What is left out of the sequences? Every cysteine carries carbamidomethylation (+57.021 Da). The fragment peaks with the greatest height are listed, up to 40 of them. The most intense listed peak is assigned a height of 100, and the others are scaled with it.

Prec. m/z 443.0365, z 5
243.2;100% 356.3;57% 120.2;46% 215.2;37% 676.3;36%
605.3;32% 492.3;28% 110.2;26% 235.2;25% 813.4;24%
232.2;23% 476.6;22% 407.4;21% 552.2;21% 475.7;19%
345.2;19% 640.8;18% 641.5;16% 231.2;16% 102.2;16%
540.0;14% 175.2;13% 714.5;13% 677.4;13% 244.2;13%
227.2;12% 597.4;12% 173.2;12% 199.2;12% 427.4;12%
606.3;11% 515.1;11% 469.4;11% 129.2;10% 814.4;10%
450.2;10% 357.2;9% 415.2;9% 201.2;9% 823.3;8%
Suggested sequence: IELLAEDFSDKHHALFLGR - confident, 99%
Molecular formula: C101H155N27O29
Calculated monoisotopic mass: 2210.1484 Da
Bond coverage: 15 of 18
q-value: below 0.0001
Assignments:
175.2  y1+
232.2  y2+
345.2  y3+
173.2  y3++
492.3  y4+
605.3  y5+
676.3  y6+
813.4  y7+
407.4  y7++
540.0  y9++
597.4  y10++
640.8  y11++
714.5  y12++
515.1  y13+++
243.2  b2+
356.3  b3+
469.4  b4+
215.2  a2+
110.2  imm. H
120.2  imm. F
357.2  b3+ 13C
606.3  y5+ 13C
677.4  y6+ 13C
814.4  y7+ 13C

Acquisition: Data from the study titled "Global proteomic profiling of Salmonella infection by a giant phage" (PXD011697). The sample analysed here came from Salmonella phage SPN3US. Sample conditions: material: cells; medium: M9CA medium with glucose. For digestion, trypsin was used. Instrument for these spectra: Orbitrap Fusion Lumos. Expect fragment mass errors of up to 0.5 m/z.